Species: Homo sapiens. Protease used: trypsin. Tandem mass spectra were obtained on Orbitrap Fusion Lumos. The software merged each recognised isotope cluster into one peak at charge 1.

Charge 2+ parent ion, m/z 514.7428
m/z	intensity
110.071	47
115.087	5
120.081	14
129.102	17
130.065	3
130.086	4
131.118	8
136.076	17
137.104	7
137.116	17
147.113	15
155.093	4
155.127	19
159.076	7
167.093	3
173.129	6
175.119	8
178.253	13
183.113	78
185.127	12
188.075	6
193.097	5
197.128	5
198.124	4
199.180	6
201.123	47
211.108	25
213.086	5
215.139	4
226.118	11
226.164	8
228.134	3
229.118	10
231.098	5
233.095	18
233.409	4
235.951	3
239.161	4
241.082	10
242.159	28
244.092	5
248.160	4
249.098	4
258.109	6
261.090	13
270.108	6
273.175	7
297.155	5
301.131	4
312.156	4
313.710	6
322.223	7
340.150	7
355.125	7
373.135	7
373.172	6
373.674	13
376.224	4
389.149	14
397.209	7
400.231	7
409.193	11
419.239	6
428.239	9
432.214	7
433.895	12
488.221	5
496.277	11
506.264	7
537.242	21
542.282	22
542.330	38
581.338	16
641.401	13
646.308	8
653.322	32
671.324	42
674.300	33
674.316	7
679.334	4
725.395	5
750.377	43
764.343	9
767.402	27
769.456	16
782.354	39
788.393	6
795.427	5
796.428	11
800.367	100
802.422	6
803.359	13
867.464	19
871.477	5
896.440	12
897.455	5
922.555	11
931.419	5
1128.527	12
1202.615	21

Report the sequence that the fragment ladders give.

A precursor at m/z 514.7428 with charge 2+ means a neutral mass of 1027.471 Da.

For the y series, read from the C-terminus and start from water plus a proton (19.018):
y1 155.127: +136.109 = K(+8.01)
y2 242.159: +87.032 = S
y3 428.239: +186.080 = W
y4 542.282: +114.043 = N
y5 671.324: +129.042 = E
y6 800.367: +129.043 = E
MH+ minus the last y ion: 228.11 = perhaps D + L/I, or E + V, or M + P (order unknown)

These steps get as far as <gap 228.11>EENWSK[+8.0142], leaving the gaps open.

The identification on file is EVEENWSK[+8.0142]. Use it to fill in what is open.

228.11 Da is EV, whose residues add up to 228.111.
The peptide's calculated mass is 1027.470 Da.

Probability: 0.99
What each peak is: 137.116 y1-H2O, 155.127 y1, 201.123 a2, 211.108 b2-H2O, 229.118 b2, 242.159 y2, 340.150 b3-H2O, 355.125 int EEN-H2O, 373.135 int EEN, 428.239 y3, 542.282 y4, 671.324 y5, 782.354 y6-H2O, 800.367 y6